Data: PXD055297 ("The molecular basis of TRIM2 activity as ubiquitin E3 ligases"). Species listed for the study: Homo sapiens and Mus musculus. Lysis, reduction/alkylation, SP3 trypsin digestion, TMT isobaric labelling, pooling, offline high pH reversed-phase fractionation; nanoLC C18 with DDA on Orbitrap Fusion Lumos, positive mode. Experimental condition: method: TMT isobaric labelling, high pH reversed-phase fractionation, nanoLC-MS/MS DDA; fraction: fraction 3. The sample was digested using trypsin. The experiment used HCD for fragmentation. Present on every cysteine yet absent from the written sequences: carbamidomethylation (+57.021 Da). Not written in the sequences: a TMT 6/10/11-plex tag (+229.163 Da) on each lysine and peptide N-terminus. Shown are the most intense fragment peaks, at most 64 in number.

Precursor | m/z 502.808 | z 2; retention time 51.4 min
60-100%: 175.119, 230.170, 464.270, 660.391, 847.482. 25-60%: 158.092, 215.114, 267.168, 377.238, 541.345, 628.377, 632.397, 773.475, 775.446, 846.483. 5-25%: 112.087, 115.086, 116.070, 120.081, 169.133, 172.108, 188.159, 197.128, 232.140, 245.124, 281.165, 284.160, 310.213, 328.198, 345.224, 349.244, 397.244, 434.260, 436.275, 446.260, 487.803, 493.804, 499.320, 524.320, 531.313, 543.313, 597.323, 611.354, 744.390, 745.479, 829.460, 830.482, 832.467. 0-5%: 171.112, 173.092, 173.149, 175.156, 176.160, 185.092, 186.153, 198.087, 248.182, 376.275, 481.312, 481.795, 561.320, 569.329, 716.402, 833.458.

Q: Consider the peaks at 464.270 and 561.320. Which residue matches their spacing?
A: That is a gap of 97.050, so it matches proline (P) (residue mass 97.053).

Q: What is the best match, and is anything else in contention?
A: FSPVLGR
Estimated confidence: very high

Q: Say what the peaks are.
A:
112.087	immonium R-NH3
120.081	immonium F
158.092	y(1)-NH3
169.133	int PV-CO
171.112	int LG
175.119	y(1)
185.092	int SP
197.128	int PV
215.114	y(2)-NH3
230.170	whole tag
232.140	y(2)
284.160	int SPV
310.213	int PVL
328.198	y(3)-NH3
345.224	y(3)
349.244	a(1)
377.238	b(1)
397.244	int SPVL
436.275	a(2)
446.260	b(2)-H2O
464.270	b(2)
493.804	precursor-H2O++
524.320	y(5)-NH3
541.345	y(5)
543.313	b(3)-H2O
561.320	b(3)
611.354	y(6)-NH3
628.377	y(6)
632.397	a(4)
660.391	b(4)
745.479	a(5)
773.475	b(5)

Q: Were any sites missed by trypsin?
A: Zero.

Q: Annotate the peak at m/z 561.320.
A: m/z 561.320 corresponds to b(3), i.e. the first 3 residues (FSP), charge 1+.